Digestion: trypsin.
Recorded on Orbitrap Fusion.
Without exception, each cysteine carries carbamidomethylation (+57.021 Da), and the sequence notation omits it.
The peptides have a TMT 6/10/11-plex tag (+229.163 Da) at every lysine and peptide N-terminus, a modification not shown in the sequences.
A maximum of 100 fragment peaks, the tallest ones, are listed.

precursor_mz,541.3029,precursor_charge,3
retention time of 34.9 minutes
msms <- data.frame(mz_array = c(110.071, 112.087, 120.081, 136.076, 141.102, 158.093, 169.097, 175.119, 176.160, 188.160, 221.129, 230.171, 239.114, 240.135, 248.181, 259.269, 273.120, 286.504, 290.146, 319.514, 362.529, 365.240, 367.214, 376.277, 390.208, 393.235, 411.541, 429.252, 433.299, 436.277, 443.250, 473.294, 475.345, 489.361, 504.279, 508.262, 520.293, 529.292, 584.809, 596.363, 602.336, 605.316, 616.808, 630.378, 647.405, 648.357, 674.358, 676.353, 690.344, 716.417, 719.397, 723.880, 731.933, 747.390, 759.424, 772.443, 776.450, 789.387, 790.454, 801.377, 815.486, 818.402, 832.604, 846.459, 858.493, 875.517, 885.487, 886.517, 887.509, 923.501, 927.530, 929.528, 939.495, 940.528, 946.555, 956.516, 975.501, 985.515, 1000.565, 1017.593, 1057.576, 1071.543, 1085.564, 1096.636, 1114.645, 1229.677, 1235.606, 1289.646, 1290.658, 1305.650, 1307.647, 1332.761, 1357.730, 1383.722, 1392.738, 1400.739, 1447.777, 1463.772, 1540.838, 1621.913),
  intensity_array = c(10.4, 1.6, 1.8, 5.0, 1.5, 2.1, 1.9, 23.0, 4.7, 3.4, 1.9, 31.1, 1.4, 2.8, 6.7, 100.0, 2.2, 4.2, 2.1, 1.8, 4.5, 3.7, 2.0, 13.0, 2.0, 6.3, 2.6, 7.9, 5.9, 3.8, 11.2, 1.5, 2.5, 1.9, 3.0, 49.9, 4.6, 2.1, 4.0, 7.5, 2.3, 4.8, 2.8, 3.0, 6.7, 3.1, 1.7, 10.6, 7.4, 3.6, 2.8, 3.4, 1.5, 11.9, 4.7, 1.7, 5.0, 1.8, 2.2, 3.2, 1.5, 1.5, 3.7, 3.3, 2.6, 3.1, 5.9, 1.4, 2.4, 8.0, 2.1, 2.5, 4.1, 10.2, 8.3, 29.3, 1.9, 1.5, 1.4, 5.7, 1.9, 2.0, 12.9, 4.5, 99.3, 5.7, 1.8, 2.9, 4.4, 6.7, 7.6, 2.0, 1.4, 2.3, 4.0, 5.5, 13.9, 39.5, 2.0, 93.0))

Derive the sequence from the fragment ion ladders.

Precursor (3+) at m/z 541.3029: neutral mass 1620.887 Da.

y ladder, starting at 19.018 for water plus a proton, read from the C-terminus:
y1 175.119: +156.101 = R
y2 290.146: +115.027 = D
y3 647.405: +357.259 = K(+229.16)
y4 776.450: +129.045 = E
y5 875.517: +99.067 = V
y6 946.555: +71.038 = A
y7 1017.593: +71.038 = A
y8 1114.645: +97.052 = P
y9 1229.677: +115.032 = D
Subtract the last y ion from the whole peptide (MH+): 392.22 = Y with the terminal +229.16

b ladder as read from the N-terminus, with a proton (1.007) as the base:
b1 393.235: +392.228 = Y with the terminal +229.16
b2 508.262: +115.027 = D
b3 605.316: +97.054 = P
b4 676.353: +71.037 = A
b5 747.390: +71.037 = A
b6 846.459: +99.069 = V
b7 975.501: +129.042 = E
b8 1332.761: +357.260 = K(+229.16)
b9 1447.777: +115.016 = D
Step from the last b ion to MH+ less water: 156.11 = R

Peptide matched to the spectrum: YDPAAVEKDR, computed mass 1620.888 Da.

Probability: 0.99
Peak annotations: 112.087: immonium R-NH3 | 136.076: immonium Y | 158.093: y1-NH3+ | 175.119: y1+ | 230.171: tag ion | 240.135: int(PAA) | 273.120: y2-NH3+ | 290.146: y2+ | 365.240: a1+ | 393.235: b1+ | 508.262: b2+ | 602.336: int(EKD) | 605.316: b3+ | 630.378: y3-NH3+ | 647.405: y3+ | 648.357: a4+ | 676.353: b4+ | 719.397: a5+ | 747.390: b5+ | 759.424: y4-NH3+ | 776.450: y4+ | 846.459: b6+ | 858.493: y5-NH3+ | 875.517: y5+ | 929.528: y6-NH3+ | 946.555: y6+ | 975.501: b7+ | 1000.565: y7-NH3+ | 1017.593: y7+ | 1096.636: y8-H2O+ | 1114.645: y8+ | 1229.677: y9+ | 1332.761: b8+ | 1447.777: b9+